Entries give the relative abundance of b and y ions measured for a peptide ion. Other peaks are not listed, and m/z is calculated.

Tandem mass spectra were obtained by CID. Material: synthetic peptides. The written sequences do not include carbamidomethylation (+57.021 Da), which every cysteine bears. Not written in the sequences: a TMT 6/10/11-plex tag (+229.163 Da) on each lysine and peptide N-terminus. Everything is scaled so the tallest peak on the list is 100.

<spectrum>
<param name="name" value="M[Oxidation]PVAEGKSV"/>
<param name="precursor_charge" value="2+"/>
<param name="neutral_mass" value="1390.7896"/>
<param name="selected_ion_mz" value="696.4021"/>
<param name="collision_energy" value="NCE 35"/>
<peaks>
  <Peak mz="377.206" height="35" ann="b1"/>
  <Peak mz="508.303" height="7" ann="y8(2+)"/>
  <Peak mz="562.376" height="7" ann="y3"/>
  <Peak mz="573.327" height="10" ann="b3"/>
  <Peak mz="594.347" height="19" ann="b7(2+)"/>
  <Peak mz="619.398" height="39" ann="y4"/>
  <Peak mz="637.863" height="12" ann="b8(2+)"/>
  <Peak mz="644.364" height="5" ann="b4"/>
  <Peak mz="748.440" height="9" ann="y5"/>
  <Peak mz="773.406" height="17" ann="b5"/>
  <Peak mz="819.477" height="16" ann="y6"/>
  <Peak mz="830.428" height="2" ann="b6"/>
  <Peak mz="918.546" height="2" ann="y7"/>
  <Peak mz="1015.599" height="100" ann="y8"/>
</peaks>
</spectrum>

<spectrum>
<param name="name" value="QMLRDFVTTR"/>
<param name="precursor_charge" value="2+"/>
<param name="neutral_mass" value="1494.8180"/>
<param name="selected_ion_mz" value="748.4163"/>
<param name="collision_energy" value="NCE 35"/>
<peaks>
  <Peak mz="358.229" height="13" ann="b1"/>
  <Peak mz="377.214" height="13" ann="y3"/>
  <Peak mz="437.244" height="9" ann="b5(2+)"/>
  <Peak mz="447.743" height="4" ann="y7(2+)"/>
  <Peak mz="476.283" height="4" ann="y4"/>
  <Peak mz="489.269" height="35" ann="b2"/>
  <Peak mz="504.285" height="13" ann="y8(2+)"/>
  <Peak mz="560.313" height="9" ann="b7(2+)"/>
  <Peak mz="569.805" height="35" ann="y9(2+)"/>
  <Peak mz="602.353" height="13" ann="b3"/>
  <Peak mz="610.837" height="13" ann="b8(2+)"/>
  <Peak mz="623.351" height="100" ann="y5"/>
  <Peak mz="661.360" height="22" ann="b9(2+)"/>
  <Peak mz="738.378" height="74" ann="y6"/>
  <Peak mz="758.454" height="9" ann="b4"/>
  <Peak mz="873.481" height="96" ann="b5"/>
  <Peak mz="894.479" height="4" ann="y7"/>
  <Peak mz="1007.563" height="30" ann="y8"/>
  <Peak mz="1020.550" height="4" ann="b6"/>
  <Peak mz="1119.618" height="26" ann="b7"/>
  <Peak mz="1138.604" height="17" ann="y9"/>
  <Peak mz="1321.714" height="30" ann="b9"/>
</peaks>
</spectrum>

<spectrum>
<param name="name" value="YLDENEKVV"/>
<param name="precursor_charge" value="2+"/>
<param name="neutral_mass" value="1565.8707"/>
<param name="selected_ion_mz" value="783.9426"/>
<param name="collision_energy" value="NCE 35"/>
<peaks>
  <Peak mz="393.234" height="18" ann="b1"/>
  <Peak mz="506.318" height="11" ann="b2"/>
  <Peak mz="574.413" height="24" ann="y3"/>
  <Peak mz="621.345" height="90" ann="b3"/>
  <Peak mz="675.869" height="91" ann="b7(2+)"/>
  <Peak mz="703.455" height="8" ann="y4"/>
  <Peak mz="725.403" height="100" ann="b8(2+)"/>
  <Peak mz="750.387" height="14" ann="b4"/>
  <Peak mz="817.498" height="17" ann="y5"/>
  <Peak mz="864.430" height="7" ann="b5"/>
  <Peak mz="946.541" height="73" ann="y6"/>
  <Peak mz="993.473" height="19" ann="b6"/>
  <Peak mz="1061.568" height="21" ann="y7"/>
  <Peak mz="1174.652" height="21" ann="y8"/>
</peaks>
</spectrum>

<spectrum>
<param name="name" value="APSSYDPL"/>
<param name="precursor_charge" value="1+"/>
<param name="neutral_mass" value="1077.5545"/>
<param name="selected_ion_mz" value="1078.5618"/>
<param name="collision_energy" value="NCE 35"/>
<peaks>
  <Peak mz="572.324" height="2" ann="b4"/>
  <Peak mz="735.387" height="4" ann="b5"/>
  <Peak mz="778.362" height="9" ann="y7"/>
  <Peak mz="850.414" height="100" ann="b6"/>
</peaks>
</spectrum>

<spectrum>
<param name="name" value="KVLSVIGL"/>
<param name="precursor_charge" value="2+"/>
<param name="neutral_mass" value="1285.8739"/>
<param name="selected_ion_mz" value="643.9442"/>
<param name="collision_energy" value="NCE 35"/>
<peaks>
  <Peak mz="302.207" height="1" ann="y3"/>
  <Peak mz="401.276" height="4" ann="y4"/>
  <Peak mz="443.810" height="54" ann="b4(2+)"/>
  <Peak mz="493.344" height="100" ann="b5(2+)"/>
  <Peak mz="549.886" height="94" ann="b6(2+)"/>
  <Peak mz="578.397" height="49" ann="b7(2+)"/>
  <Peak mz="587.428" height="9" ann="b1"/>
  <Peak mz="686.497" height="2" ann="b2"/>
  <Peak mz="799.581" height="3" ann="b3"/>
  <Peak mz="886.613" height="4" ann="b4"/>
  <Peak mz="985.681" height="8" ann="b5"/>
</peaks>
</spectrum>

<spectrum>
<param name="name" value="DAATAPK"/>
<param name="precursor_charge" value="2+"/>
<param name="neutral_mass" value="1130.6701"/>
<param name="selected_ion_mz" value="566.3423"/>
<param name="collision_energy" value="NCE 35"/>
<peaks>
  <Peak mz="345.197" height="31" ann="b1"/>
  <Peak mz="358.729" height="1" ann="y5(2+)"/>
  <Peak mz="376.276" height="62" ann="y1"/>
  <Peak mz="394.247" height="1" ann="y6(2+)"/>
  <Peak mz="416.234" height="19" ann="b2"/>
  <Peak mz="473.328" height="100" ann="y2"/>
  <Peak mz="487.271" height="39" ann="b3"/>
  <Peak mz="544.366" height="56" ann="y3"/>
  <Peak mz="588.319" height="25" ann="b4"/>
  <Peak mz="645.413" height="28" ann="y4"/>
  <Peak mz="659.356" height="51" ann="b5"/>
  <Peak mz="716.450" height="21" ann="y5"/>
  <Peak mz="756.409" height="9" ann="b6"/>
  <Peak mz="787.488" height="27" ann="y6"/>
</peaks>
</spectrum>

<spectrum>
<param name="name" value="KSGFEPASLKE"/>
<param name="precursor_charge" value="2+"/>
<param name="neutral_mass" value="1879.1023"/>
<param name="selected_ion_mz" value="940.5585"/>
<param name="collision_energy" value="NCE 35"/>
<peaks>
  <Peak mz="504.300" height="4" ann="b5(2+)"/>
  <Peak mz="505.318" height="18" ann="y2"/>
  <Peak mz="587.428" height="28" ann="b1"/>
  <Peak mz="588.345" height="7" ann="b7(2+)"/>
  <Peak mz="618.402" height="11" ann="y3"/>
  <Peak mz="631.861" height="3" ann="b8(2+)"/>
  <Peak mz="674.460" height="9" ann="b2"/>
  <Peak mz="688.403" height="3" ann="b9(2+)"/>
  <Peak mz="705.434" height="18" ann="y4"/>
  <Peak mz="731.482" height="8" ann="b3"/>
  <Peak mz="776.472" height="3" ann="y5"/>
  <Peak mz="867.032" height="100" ann="b10(2+)"/>
  <Peak mz="873.524" height="89" ann="y6"/>
  <Peak mz="878.550" height="20" ann="b4"/>
  <Peak mz="1002.567" height="9" ann="y7"/>
  <Peak mz="1007.593" height="77" ann="b5"/>
  <Peak mz="1104.645" height="3" ann="b6"/>
  <Peak mz="1149.635" height="5" ann="y8"/>
  <Peak mz="1175.682" height="12" ann="b7"/>
  <Peak mz="1206.657" height="16" ann="y9"/>
  <Peak mz="1262.714" height="7" ann="b8"/>
  <Peak mz="1293.689" height="33" ann="y10"/>
  <Peak mz="1375.799" height="10" ann="b9"/>
</peaks>
</spectrum>

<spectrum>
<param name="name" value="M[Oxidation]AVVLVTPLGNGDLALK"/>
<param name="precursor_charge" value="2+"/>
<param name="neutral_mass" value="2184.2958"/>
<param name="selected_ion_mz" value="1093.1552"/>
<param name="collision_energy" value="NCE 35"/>
<peaks>
  <Peak mz="376.276" height="23" ann="y1"/>
  <Peak mz="377.206" height="9" ann="b1"/>
  <Peak mz="448.243" height="5" ann="b2"/>
  <Peak mz="489.360" height="11" ann="y2"/>
  <Peak mz="547.311" height="18" ann="b3"/>
  <Peak mz="560.397" height="6" ann="y3"/>
  <Peak mz="613.869" height="5" ann="y10(2+)"/>
  <Peak mz="646.380" height="23" ann="b4"/>
  <Peak mz="664.393" height="3" ann="y11(2+)"/>
  <Peak mz="673.481" height="29" ann="y4"/>
  <Peak mz="713.927" height="2" ann="y12(2+)"/>
  <Peak mz="759.464" height="32" ann="b5"/>
  <Peak mz="770.469" height="3" ann="y13(2+)"/>
  <Peak mz="788.508" height="6" ann="y5"/>
  <Peak mz="820.003" height="3" ann="y14(2+)"/>
  <Peak mz="845.529" height="9" ann="y6"/>
  <Peak mz="858.532" height="47" ann="b6"/>
  <Peak mz="869.537" height="11" ann="y15(2+)"/>
  <Peak mz="905.056" height="9" ann="y16(2+)"/>
  <Peak mz="959.580" height="47" ann="b7"/>
  <Peak mz="1016.594" height="20" ann="y8"/>
  <Peak mz="1056.632" height="8" ann="b8"/>
  <Peak mz="1129.678" height="7" ann="y9"/>
  <Peak mz="1169.717" height="4" ann="b9"/>
  <Peak mz="1226.731" height="100" ann="y10"/>
  <Peak mz="1327.778" height="75" ann="y11"/>
  <Peak mz="1340.781" height="3" ann="b11"/>
  <Peak mz="1397.802" height="2" ann="b12"/>
  <Peak mz="1426.847" height="28" ann="y12"/>
  <Peak mz="1512.829" height="8" ann="b13"/>
  <Peak mz="1539.931" height="24" ann="y13"/>
  <Peak mz="1625.913" height="2" ann="b14"/>
  <Peak mz="1638.999" height="18" ann="y14"/>
  <Peak mz="1696.951" height="4" ann="b15"/>
  <Peak mz="1738.068" height="4" ann="y15"/>
  <Peak mz="1809.105" height="5" ann="y16"/>
  <Peak mz="1810.035" height="13" ann="b16"/>
</peaks>
</spectrum>

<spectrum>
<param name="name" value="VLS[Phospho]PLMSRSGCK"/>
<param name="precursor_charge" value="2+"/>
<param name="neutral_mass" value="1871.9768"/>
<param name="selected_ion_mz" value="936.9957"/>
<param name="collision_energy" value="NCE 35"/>
<peaks>
  <Peak mz="329.239" height="11" ann="b1"/>
  <Peak mz="376.276" height="15" ann="y1"/>
  <Peak mz="442.323" height="16" ann="b2"/>
  <Peak mz="536.306" height="3" ann="y2"/>
  <Peak mz="584.312" height="3" ann="y8(2+)"/>
  <Peak mz="593.328" height="6" ann="y3"/>
  <Peak mz="609.321" height="3" ann="b3"/>
  <Peak mz="632.839" height="11" ann="y9(2+)"/>
  <Peak mz="680.360" height="13" ann="y4"/>
  <Peak mz="716.338" height="4" ann="y10(2+)"/>
  <Peak mz="749.361" height="32" ann="b11(2+)"/>
  <Peak mz="772.880" height="12" ann="y11(2+)"/>
  <Peak mz="819.458" height="9" ann="b5"/>
  <Peak mz="836.461" height="21" ann="y5"/>
  <Peak mz="923.493" height="20" ann="y6"/>
  <Peak mz="950.498" height="7" ann="b6"/>
  <Peak mz="1054.533" height="13" ann="y7"/>
  <Peak mz="1167.618" height="2" ann="y8"/>
  <Peak mz="1193.631" height="3" ann="b8"/>
  <Peak mz="1264.670" height="100" ann="y9"/>
  <Peak mz="1280.664" height="2" ann="b9"/>
  <Peak mz="1337.685" height="1" ann="b10"/>
  <Peak mz="1431.669" height="3" ann="y10"/>
  <Peak mz="1497.716" height="3" ann="b11"/>
  <Peak mz="1544.753" height="2" ann="y11"/>
</peaks>
</spectrum>

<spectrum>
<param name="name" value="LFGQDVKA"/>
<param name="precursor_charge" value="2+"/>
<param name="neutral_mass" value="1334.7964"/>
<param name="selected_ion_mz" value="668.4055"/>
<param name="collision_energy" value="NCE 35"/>
<peaks>
  <Peak mz="343.254" height="35" ann="b1"/>
  <Peak mz="447.313" height="17" ann="y2"/>
  <Peak mz="490.323" height="22" ann="b2"/>
  <Peak mz="546.381" height="100" ann="y3"/>
  <Peak mz="547.344" height="28" ann="b3"/>
  <Peak mz="623.882" height="68" ann="b7(2+)"/>
  <Peak mz="661.408" height="9" ann="y4"/>
  <Peak mz="675.403" height="6" ann="b4"/>
  <Peak mz="789.467" height="9" ann="y5"/>
  <Peak mz="790.430" height="99" ann="b5"/>
  <Peak mz="846.488" height="33" ann="y6"/>
  <Peak mz="889.498" height="13" ann="b6"/>
  <Peak mz="993.557" height="55" ann="y7"/>
</peaks>
</spectrum>